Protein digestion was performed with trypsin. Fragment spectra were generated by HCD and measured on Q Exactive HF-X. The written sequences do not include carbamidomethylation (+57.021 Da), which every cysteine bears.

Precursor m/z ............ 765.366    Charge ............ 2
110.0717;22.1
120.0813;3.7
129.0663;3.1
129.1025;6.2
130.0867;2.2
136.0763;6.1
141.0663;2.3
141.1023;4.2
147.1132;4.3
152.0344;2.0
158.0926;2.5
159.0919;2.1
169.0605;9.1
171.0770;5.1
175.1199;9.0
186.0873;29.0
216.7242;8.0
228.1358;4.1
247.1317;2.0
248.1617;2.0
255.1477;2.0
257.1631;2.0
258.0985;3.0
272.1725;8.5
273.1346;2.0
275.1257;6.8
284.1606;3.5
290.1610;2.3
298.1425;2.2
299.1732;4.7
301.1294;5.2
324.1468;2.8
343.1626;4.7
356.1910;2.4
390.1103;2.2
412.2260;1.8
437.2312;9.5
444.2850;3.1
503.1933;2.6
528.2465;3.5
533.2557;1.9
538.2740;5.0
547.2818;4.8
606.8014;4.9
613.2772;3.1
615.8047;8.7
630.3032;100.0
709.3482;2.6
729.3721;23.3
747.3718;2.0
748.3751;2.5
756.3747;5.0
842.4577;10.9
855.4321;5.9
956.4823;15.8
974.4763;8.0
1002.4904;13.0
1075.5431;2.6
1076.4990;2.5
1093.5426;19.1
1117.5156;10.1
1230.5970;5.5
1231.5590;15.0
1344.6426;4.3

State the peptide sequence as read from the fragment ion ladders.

The neutral mass calculated from the precursor m/z 765.366 and charge 2+ is 1528.717 Da.

y ladder (C-terminus first), start = water + proton (19.018):
y1 175.1199: +156.1021 = R
y2 272.1725: +97.0526 = P
y4 533.2557: +261.0832 = a mass that would fit C(+57.02) + T, or M(+15.99) + N
y5 630.3032: +97.0475 = P
y6 729.3721: +99.0689 = V
y7 842.4577: +113.0856 = L/I
y8 1002.4904: +160.0327 = C(+57.02)
y9 1117.5156: +115.0252 = D
y10 1231.5590: +114.0434 = N
y11 1344.6426: +113.0836 = L/I
Between the last y ion and the whole peptide (MH+): 185.08 = a mass that would fit A + N, or G + Q

Starting from a proton (1.007), the b series reads from the N-terminus:
b2 186.0873: +185.0800 = a mass that would fit A + N, or G + Q
b3 299.1732: +113.0859 = L/I
b5 528.2465: +229.0733 = a mass that would fit D + N

Result: <gap 185.0800>LNDCLVP<gap 261.0832>PR, incomplete where a mass is shown. I and L are not distinguished.

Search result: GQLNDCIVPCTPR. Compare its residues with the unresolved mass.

The gap of 185.0800 is GQ, calculated 185.080.
The gap of 261.0832 is C(cam)T, calculated 261.078.
Total: 1528.713 Da calculated, 1528.717 Da from the precursor.

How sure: 99%
Fragment annotation:
- 158.09: a2
- 169.06: b2-NH3
- 175.12: y1
- 186.09: b2
- 228.14: LN internal
- 255.15: y2-NH3
- 272.17: y2
- 299.17: b3
- 343.16: LND internal
- 356.19: y3-NH3
- 390.11: NDC internal
- 503.19: LNDC internal
- 528.25: b5
- 533.26: y4
- 613.28: y5-NH3
- 630.30: y5
- 729.37: y6
- 842.46: y7
- 1002.49: y8
- 1117.52: y9
- 1231.56: y10
- 1344.64: y11